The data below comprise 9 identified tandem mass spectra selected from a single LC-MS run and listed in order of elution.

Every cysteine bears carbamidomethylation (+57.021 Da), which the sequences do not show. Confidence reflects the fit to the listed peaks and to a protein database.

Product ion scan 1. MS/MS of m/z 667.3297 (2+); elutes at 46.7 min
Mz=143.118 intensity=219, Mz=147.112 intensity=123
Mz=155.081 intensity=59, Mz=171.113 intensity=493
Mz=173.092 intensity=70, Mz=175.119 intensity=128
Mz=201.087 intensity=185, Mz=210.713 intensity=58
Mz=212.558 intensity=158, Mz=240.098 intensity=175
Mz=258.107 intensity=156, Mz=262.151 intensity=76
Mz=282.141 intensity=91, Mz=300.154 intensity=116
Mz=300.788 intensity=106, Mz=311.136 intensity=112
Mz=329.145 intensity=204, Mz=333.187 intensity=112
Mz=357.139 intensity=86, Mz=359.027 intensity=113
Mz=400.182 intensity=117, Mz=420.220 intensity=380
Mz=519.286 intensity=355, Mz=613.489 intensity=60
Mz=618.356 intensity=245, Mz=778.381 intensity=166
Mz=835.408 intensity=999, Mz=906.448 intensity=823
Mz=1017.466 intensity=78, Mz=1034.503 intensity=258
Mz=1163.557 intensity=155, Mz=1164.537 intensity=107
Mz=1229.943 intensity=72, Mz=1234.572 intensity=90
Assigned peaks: 143.118 -> a2, 171.113 -> b2, 173.092 -> int. AE-CO, 175.119 -> y1, 201.087 -> int. AE, 240.098 -> int. EQ-H2O, 258.107 -> int. EQ, 262.151 -> y2, 282.141 -> b3-H2O, 300.154 -> b3, 311.136 -> int. AEQ-H2O, 329.145 -> int. AEQ, 333.187 -> y3, 400.182 -> int. AEQA, 420.220 -> y4, 519.286 -> y5, 618.356 -> y6, 778.381 -> y7, 835.408 -> y8, 906.448 -> y9, 1034.503 -> y10, 1234.572 -> y12
Potential peptides:
  VAEQAGCVVSASR (confidence 99%)

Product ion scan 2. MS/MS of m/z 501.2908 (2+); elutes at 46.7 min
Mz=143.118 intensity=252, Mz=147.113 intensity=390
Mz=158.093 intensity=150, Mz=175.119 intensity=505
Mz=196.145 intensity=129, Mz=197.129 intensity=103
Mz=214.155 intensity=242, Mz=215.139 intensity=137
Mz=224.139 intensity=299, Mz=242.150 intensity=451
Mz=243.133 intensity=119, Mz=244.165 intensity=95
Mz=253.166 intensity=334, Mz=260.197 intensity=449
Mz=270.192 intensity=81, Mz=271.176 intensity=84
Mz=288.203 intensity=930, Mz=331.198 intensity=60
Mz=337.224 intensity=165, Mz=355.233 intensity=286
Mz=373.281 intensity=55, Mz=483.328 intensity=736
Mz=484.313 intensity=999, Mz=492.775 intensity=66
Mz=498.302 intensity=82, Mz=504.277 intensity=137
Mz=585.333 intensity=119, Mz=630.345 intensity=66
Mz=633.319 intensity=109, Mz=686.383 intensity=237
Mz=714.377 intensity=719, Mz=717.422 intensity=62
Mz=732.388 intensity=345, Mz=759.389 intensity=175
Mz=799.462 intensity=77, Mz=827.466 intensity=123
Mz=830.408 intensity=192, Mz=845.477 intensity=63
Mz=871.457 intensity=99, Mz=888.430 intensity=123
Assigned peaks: 158.093 -> y1-NH3, 175.119 -> y1, 253.166 -> b2-NH3, 270.192 -> b2, 271.176 -> y2-NH3, 288.203 -> y2, 492.775 -> precursor-NH3++, 498.302 -> b4, 504.277 -> y4, 585.333 -> b5, 633.319 -> y5, 686.383 -> a6, 714.377 -> b6, 732.388 -> y6, 799.462 -> a7, 827.466 -> b7, 871.457 -> y7-NH3
Potential peptides:
  LRVESELR (confidence 99%)

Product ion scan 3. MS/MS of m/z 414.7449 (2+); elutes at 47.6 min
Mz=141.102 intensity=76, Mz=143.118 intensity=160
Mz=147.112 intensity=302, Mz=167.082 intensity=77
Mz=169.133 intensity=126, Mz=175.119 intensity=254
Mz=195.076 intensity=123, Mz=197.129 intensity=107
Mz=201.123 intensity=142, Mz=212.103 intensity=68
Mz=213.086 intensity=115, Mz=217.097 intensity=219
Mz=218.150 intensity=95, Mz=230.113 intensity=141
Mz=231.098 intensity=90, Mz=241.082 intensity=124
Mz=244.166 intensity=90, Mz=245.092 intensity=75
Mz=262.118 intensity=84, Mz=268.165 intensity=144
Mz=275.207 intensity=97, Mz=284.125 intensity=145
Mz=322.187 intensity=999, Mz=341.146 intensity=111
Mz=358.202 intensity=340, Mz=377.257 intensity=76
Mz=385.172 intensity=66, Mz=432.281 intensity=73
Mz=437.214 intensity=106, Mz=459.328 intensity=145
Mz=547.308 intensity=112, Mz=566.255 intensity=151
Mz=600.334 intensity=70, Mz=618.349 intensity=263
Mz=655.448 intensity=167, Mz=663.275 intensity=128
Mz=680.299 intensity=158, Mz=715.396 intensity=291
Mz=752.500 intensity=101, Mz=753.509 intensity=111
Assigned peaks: 147.112 -> y1, 201.123 -> y2-NH3, 218.150 -> y2, 284.125 -> int. PAD, 358.202 -> y7++, 385.172 -> int. PADT, 432.281 -> y4, 547.308 -> y5, 600.334 -> y6-H2O, 618.349 -> y6, 715.396 -> y7
Potential peptides:
  IPADTLAK (confidence 99%)

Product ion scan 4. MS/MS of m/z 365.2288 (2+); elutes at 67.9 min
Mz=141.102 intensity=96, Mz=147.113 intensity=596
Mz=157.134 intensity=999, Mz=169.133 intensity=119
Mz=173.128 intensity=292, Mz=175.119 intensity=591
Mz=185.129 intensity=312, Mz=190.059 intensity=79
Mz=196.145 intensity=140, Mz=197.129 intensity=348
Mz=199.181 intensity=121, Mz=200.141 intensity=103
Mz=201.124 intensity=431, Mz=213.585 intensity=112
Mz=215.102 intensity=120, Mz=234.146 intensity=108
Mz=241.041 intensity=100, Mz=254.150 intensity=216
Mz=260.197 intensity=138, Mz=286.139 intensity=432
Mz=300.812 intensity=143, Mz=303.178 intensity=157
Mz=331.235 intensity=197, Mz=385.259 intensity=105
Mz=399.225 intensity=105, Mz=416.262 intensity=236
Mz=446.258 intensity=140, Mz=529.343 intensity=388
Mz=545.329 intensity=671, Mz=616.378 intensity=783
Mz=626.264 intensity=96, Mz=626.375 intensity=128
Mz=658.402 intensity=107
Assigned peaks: 147.113 -> y1, 157.134 -> a2, 185.129 -> b2, 260.197 -> y2, 286.139 -> int. VDA, 331.235 -> y3, 399.225 -> b4, 446.258 -> y4, 545.329 -> y5
Potential peptides:
  ALVDALK (confidence 98%)

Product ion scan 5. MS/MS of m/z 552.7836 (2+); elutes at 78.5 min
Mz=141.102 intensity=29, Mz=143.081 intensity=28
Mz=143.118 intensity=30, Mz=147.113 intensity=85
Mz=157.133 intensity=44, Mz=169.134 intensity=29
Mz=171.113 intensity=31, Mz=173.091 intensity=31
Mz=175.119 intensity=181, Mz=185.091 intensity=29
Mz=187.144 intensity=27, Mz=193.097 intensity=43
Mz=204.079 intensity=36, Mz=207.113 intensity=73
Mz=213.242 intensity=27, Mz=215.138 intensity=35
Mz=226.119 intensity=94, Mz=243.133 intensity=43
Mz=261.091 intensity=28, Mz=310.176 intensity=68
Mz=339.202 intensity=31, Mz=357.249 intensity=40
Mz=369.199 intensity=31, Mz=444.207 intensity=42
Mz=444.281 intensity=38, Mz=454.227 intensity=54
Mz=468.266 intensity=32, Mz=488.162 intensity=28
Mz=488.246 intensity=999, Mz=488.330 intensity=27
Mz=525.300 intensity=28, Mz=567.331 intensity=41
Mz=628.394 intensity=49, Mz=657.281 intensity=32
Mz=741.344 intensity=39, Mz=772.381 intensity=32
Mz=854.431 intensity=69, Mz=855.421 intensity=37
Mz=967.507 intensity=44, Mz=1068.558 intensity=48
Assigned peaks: 147.113 -> y1, 357.249 -> y3, 444.281 -> y4, 628.394 -> y6
Potential peptides:
  ESMEAISPLK (confidence 90%)

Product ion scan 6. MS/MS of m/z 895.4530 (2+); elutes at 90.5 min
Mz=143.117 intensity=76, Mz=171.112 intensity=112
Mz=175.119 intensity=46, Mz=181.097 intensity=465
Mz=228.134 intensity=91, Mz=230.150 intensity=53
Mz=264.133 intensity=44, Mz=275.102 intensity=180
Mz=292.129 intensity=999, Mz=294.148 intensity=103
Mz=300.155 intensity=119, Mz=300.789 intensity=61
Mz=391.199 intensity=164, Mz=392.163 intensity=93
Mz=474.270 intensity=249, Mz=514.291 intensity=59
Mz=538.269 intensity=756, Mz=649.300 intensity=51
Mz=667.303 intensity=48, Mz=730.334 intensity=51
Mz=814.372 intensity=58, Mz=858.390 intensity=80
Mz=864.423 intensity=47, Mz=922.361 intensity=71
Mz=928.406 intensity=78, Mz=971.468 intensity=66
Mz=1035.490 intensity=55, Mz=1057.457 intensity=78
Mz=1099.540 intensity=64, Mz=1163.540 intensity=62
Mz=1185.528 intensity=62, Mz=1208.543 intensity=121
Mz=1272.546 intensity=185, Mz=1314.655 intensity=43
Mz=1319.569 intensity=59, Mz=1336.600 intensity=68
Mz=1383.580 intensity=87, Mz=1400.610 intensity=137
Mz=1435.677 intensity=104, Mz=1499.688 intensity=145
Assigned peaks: 143.117 -> a2, 171.112 -> b2, 175.119 -> y1, 300.155 -> b3, 514.291 -> b5, 730.334 -> y6-CH4SO, 858.390 -> y7-CH4SO, 1035.490 -> y8, 1099.540 -> y9-CH4SO, 1163.540 -> y9
Potential peptides:
  GIELTLQIQSHM(+15.99)TM(+15.99)R (confidence 90%)
Likely co-fragmented peptide: YQVQSQENFEPFM(+15.99)K (2+, m/z 895.91): 292.129 -> b2, 294.148 -> y2, 391.199 -> b3, 538.269 -> y4, 1185.528 -> y9, 1499.688 -> y12

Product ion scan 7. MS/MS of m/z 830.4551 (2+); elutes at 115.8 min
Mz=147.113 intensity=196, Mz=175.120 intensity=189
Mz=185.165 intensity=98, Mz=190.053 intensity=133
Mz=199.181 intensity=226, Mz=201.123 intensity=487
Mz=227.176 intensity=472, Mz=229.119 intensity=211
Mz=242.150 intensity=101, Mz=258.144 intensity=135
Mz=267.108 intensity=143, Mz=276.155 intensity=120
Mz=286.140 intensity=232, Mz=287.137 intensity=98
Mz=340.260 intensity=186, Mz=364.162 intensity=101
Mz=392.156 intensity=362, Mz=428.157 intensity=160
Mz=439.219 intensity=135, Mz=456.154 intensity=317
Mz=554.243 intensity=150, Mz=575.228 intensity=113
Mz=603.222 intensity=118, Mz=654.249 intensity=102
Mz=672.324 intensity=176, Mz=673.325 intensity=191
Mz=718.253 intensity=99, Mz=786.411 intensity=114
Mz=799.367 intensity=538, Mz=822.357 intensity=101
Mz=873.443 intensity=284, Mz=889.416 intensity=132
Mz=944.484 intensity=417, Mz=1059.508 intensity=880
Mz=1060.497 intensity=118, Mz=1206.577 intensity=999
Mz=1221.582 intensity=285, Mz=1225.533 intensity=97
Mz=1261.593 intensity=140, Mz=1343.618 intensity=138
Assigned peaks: 147.113 -> y1, 199.181 -> a2, 227.176 -> b2, 340.260 -> b3, 1221.582 -> y12
Potential peptides:
  LLLVGGCETAELGISK (confidence 90%)

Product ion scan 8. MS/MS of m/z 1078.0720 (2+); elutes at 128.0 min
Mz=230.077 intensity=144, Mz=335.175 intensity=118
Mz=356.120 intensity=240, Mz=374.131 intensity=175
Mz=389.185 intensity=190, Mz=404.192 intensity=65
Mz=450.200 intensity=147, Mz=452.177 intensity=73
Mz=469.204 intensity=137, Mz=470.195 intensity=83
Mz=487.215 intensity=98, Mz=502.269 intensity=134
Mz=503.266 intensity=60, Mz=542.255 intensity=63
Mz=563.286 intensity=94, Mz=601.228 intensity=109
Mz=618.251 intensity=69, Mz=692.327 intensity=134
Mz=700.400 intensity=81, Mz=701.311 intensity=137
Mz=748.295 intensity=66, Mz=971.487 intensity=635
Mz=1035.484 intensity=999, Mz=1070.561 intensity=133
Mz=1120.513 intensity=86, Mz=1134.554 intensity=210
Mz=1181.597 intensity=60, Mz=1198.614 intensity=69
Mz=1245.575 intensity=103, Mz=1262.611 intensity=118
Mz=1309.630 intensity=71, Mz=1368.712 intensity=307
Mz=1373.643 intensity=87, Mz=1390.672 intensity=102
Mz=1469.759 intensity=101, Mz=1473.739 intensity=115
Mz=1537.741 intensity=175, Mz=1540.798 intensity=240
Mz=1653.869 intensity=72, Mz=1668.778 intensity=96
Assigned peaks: 389.185 -> b3, 502.269 -> b4, 700.400 -> y6, 1368.712 -> y13, 1469.759 -> y14, 1540.798 -> y15, 1653.869 -> y16
Potential peptides:
  M(+15.99)LQLIATPSNALADEPVSIR (confidence 90%)

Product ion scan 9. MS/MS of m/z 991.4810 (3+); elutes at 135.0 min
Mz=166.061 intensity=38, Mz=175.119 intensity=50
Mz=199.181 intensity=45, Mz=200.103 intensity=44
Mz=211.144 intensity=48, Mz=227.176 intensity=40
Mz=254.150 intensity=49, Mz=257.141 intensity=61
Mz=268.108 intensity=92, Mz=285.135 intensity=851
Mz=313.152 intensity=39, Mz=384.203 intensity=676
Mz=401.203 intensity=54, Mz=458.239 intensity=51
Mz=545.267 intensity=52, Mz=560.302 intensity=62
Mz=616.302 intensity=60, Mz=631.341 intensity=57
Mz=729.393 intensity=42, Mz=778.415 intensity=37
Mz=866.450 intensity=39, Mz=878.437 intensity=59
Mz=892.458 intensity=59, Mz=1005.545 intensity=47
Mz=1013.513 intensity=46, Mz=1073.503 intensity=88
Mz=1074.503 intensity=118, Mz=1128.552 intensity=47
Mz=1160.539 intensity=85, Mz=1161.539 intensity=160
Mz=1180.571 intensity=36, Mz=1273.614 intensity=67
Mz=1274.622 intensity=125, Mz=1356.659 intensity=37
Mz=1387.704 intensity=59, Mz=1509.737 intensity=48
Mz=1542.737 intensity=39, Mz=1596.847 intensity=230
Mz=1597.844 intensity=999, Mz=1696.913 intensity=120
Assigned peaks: 199.181 -> a2, 227.176 -> b2, 560.302 -> y5, 631.341 -> y6, 778.415 -> y7, 892.458 -> y8, 1005.545 -> y9, 1509.737 -> y13
Potential peptides:
  LLTMEMNPDYAAITQQM(+15.99)LNFAGLQDK (confidence 85%)

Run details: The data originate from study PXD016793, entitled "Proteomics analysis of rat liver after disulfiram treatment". Origin (species): Rattus norvegicus. The sample: strain: Sprague-Dawley; material: liver; treatment: none (standard diet alone); dose: 0 mg/kg body weight; medium: standard diet; time: 12 weeks. Enzyme: trypsin. MS/MS on Q Exactive, fragmentation by HCD.